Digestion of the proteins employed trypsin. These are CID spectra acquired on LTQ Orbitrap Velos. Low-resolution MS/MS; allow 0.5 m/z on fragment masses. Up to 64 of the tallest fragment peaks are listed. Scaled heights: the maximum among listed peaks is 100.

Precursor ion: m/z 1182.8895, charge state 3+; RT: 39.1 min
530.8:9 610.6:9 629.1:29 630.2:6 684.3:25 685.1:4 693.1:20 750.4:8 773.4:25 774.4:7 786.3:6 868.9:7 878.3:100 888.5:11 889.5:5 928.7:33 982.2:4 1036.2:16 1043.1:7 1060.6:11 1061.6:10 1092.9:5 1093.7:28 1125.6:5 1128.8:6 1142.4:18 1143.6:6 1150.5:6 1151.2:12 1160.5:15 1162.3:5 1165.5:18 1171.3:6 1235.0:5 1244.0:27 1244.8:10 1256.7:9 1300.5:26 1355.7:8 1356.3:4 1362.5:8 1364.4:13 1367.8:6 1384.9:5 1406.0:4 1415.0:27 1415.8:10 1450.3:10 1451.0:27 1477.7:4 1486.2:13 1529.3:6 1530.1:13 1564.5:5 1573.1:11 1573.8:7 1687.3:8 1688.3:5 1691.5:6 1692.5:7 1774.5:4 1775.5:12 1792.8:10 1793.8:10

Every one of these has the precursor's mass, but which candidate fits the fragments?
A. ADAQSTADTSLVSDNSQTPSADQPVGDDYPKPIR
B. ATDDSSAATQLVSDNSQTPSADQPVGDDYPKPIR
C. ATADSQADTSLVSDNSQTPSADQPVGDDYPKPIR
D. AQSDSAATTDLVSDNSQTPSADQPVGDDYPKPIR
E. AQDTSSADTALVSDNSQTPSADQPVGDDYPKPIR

ATDDSSAATQLVSDNSQTPSADQPVGDDYPKPIR, labeled B. For the b and y ions, the match counts are 23 for A, 29 for B, 23 for C, 25 for D and 23 for E.

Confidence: confident
Peak identities:
* 610.6 = y5+
* 773.4 = y6+ +Y
* 888.5 = y7+ +D
* 1060.6 = y9+ +GD
* 530.8 = y9++
* 1256.7 = y11+ +PV
* 629.1 = y11++
* 693.1 = y12++ +Q
* 750.4 = y13++ +D
* 878.3 = y16++ +PSA
* 928.7 = y17++ +T
* 1036.2 = y19++ +SQ
* 1092.9 = y20++ +N
* 1150.5 = y21++ +D
* 1300.5 = y24++ +LVS
* 1364.4 = y25++ +Q
* 1415.0 = y26++ +T
* 1450.3 = y27++ +A
* 1486.2 = y28++ +A
* 1529.3 = y29++ +S
* 1125.6 = y32+++ +DDS
* 1160.5 = b12+
* 1792.8 = b18+
* 1367.8 = y12-NH3+
* 1244.0 = b25++ or y23++
* 774.4 = y6+ isotope
* 889.5 = y7+ isotope
* 1793.8 = b18+ isotope